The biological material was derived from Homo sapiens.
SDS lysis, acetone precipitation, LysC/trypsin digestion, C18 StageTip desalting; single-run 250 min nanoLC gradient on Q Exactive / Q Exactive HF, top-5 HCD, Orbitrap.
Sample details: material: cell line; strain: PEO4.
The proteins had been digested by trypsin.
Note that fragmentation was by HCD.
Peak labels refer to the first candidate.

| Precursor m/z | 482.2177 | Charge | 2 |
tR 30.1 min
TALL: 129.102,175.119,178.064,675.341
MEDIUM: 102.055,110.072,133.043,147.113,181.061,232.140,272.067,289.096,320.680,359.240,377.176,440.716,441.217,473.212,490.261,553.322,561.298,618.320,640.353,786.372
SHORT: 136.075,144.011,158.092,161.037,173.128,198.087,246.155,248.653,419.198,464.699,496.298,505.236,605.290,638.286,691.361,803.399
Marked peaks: y1 +R (175.119) | y3 +SD (377.176) | y4 +I (490.261) | y5 +A (561.298) | y6 +G (618.320) | y7 +G (675.341) | y8 +Q (803.399) | b2 +C[Carbamidomethyl]Q (289.096) | y1-17 (158.092) | y8-17 (786.372) | b2-17 (272.067) | a1 (133.043) | precursor-18^2 (473.212)
Top candidate: C[Carbamidomethyl]QGGAISDR
Confidence: high, 99%
PTMs: carbamidomethylation on C1
Monoisotopic mass: 962.4240 Da
Mass error: -3.2 ppm
Order not shown by the fragments: S7-D8